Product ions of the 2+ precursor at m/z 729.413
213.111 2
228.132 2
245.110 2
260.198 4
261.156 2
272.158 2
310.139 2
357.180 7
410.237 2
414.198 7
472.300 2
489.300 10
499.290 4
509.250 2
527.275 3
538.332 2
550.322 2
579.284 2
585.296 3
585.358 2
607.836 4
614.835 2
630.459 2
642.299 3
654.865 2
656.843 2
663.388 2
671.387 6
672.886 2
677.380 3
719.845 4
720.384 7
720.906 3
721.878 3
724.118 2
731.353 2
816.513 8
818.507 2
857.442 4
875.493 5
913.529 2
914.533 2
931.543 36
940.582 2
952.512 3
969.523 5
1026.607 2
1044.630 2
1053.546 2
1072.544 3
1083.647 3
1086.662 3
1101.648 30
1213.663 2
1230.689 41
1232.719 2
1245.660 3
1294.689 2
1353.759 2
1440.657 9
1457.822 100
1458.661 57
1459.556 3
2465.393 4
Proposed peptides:
* NIEGIDK(+86.04)LTQLK (0.90)
Monoisotopic mass: 1456.8137 Da
Bonds covered: 7 of 11
Protein: Protein phosphatase 1 regulatory subunit 7 (Ppp1r7, Q3UM45)
Position in protein: 157-168
Species: Mus musculus
Neutral mass: 1456.811 Da
Peak identities: 228.132 (b2), 260.198 (y2), 357.180 (b3), 414.198 (b4), 489.300 (y4), 527.275 (b5), 585.358 (y5-NH3), 642.299 (b6), 663.388 (y11-H2O++), 720.906 (prec-NH3++), 816.513 (y6), 913.529 (y7-H2O), 914.533 (y7-NH3), 931.543 (y7), 952.512 (b8-NH3), 969.523 (b8), 1026.607 (y8-H2O), 1044.630 (y8), 1053.546 (b9-NH3), 1083.647 (y9-H2O), 1101.648 (y9), 1213.663 (y10-NH3), 1230.689 (y10), 1294.689 (b11-NH3), 1457.822 (prec)

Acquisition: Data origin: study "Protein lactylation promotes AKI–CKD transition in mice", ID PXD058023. Sample: Mus musculus. Sample conditions: material: kidney. Protease used: trypsin. Spectrometer: timsTOF Pro. Where isotope peaks gave a fragment's charge, it was converted to its singly charged m/z.